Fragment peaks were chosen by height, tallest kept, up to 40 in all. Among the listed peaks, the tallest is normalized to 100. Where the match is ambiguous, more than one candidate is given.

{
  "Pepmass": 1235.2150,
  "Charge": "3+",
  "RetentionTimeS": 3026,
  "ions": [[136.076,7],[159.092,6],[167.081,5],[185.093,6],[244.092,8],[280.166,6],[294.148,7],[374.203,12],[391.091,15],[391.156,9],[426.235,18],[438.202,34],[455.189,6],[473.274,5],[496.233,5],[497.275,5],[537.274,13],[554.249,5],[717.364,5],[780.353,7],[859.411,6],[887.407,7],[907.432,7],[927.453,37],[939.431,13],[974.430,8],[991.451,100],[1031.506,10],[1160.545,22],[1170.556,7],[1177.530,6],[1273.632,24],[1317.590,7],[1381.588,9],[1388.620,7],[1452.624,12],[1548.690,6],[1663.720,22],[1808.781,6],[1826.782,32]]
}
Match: ENFIGRQWEIC[+57.0215]DDYPSLQAM[+15.9949]GWPNNEVGSM[+15.9949]K
Confidence in the match: high
Modifications: carbamidomethylation on C11, oxidation on M20 and oxidation on M30
Elemental formula: C160H235N43O53S3
Calculated monoisotopic mass: 3702.6178 Da
Mass error: +1.5 ppm
Intensity explained: 94%
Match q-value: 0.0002
Protein match: Beta-crystallin A3 (CRYBA1, P11843)
Precursor neutral mass: 3702.623 Da
Residues the ladder does not order: E1-N2, F3-R6, Q7-W8, C11-D12, P15-Q18, M20-G21, P23-N24, N25-E26, G28-S29, M30-K31
Assignments:
y2 294.148
y4 438.202
y5 537.274
y7 780.353
y9 991.451
y9++ 496.233
y10 1177.530
y12 1381.588
y13 1452.624
y17++ 939.431
b2 244.092
b6 717.364
b8 1031.506
b9 1160.545
b10 1273.632
b12 1548.690
b13 1663.720
b14 1826.782
y4-CH4SO 374.203
y5-CH4SO 473.274
y9-CH4SO 927.453
y9-NH3 974.430
y11-CH4SO 1170.556
y12-CH4SO 1317.590
y13-CH4SO 1388.620
y17-CH4SO++ 907.432
b14-H2O 1808.781
internal PS-H2O 167.081
internal PS 185.093
internal C[+57.0215]DD 391.091
internal PSLQ 426.235
internal PNNE 455.189
internal PSLQA 497.275
imm(Y) 136.076
imm(W) 159.092

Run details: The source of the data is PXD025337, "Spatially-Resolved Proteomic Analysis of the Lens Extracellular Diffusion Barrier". The sample derives from Bos taurus. Experimental condition: material: lens cortex (laser capture microdissected). Protease: trypsin. Data were collected with HCD fragmentation on Q Exactive Plus.